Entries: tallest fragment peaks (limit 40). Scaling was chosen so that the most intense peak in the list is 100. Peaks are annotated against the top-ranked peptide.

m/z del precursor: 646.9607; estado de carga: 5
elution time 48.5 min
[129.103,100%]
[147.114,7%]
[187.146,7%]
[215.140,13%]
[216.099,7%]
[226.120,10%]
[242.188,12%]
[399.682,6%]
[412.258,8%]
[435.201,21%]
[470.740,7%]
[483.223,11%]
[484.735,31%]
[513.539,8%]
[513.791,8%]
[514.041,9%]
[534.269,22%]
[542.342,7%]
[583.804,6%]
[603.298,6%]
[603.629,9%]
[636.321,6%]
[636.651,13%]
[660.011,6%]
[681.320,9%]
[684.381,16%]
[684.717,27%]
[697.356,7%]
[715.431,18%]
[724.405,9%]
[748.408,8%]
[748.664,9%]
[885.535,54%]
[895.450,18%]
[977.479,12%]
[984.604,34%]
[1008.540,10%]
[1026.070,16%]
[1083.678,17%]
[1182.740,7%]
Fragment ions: [(147.114, "y_1"), (412.258, "y_4"), (715.431, "y_6"), (885.535, "y_8"), (984.604, "y_9"), (1083.678, "y_10"), (542.342, "y_10(2+)"), (1182.740, "y_11"), (1026.070, "y_18(2+)"), (684.381, "y_18(3+)"), (242.188, "b_2"), (724.405, "b_6"), (660.011, "b_16(3+)"), (129.103, "y_1-H2O"), (483.223, "PQEQ internal"), (697.356, "PQEQLT internal"), (684.717, "y_18(3+) isotope")]
Assignment: LKPQEQLTLEPYERDHAVVVGIFRPPAK (confidence 0.90)
Error: +1.8 ppm | Protein's organism: Trichoplusia ni | Neutral mass: 3229.767 Da

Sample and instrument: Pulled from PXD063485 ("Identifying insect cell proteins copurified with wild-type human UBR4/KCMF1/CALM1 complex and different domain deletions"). Source species: Trichoplusia ni. Sample conditions: strain: High Five cells; material: purified recombinant human UBR4/KCMF1/CALM1 complex with copurified insect proteins; extract: HisTrap affinity and size-exclusion purification. The peptides result from digestion with trypsin. Measured on Orbitrap Exploris 480 (HCD).